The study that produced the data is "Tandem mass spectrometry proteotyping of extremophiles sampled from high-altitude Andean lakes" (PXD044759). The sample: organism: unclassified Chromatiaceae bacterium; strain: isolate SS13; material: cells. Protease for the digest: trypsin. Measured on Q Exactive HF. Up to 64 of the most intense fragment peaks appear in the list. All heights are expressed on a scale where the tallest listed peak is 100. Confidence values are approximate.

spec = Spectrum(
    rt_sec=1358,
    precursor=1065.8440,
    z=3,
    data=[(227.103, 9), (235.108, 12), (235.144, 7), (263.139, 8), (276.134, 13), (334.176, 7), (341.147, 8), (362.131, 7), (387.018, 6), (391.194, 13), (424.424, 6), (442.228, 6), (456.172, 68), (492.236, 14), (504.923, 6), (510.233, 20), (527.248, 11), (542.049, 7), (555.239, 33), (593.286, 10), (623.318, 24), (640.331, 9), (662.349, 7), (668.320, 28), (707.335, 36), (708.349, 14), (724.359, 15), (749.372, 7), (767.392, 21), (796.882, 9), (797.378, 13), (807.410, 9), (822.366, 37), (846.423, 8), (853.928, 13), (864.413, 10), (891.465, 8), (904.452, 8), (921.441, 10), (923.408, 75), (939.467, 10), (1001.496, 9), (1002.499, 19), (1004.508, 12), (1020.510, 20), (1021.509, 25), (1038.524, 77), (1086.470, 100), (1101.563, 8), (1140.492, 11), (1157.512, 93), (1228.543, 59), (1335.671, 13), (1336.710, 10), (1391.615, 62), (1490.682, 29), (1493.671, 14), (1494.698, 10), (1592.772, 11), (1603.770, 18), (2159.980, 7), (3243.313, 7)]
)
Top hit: FSFQITTNVPENDVIVYAAYTDNTTSER, confident, 99%
Matched intensity: 77% | Neutral mass: 3194.510 Da | Order not shown by the fragments: F1-S2, F3-Q4, T7-N8, P10-D13, S26-R28
Fragment annotation:
y9: 1086.470
y10: 1157.512
b9: 1038.524
y8: 923.408
int(PEND): 456.172
y12: 1391.615
y11: 1228.543
y7: 822.366
y6: 707.335
int(PENDV): 555.239
y13: 1490.682
b9-NH3: 1021.509
b5: 623.318
b9-H2O: 1020.510
b4: 510.233
y14: 1603.770
b6: 724.359
y4: 492.236
b13: 1493.671
y3: 391.194
int(FQ): 276.134
b2: 235.108
y10-NH3: 1140.492
b14: 1592.772
y5: 593.286
b8: 939.467
b8-H2O: 921.441
b7-H2O: 807.410
int(PE): 227.103
int(VY): 263.139
int(PEN): 341.147
int(VYA): 334.176
int(VY-CO): 235.144
int(NDVI): 442.228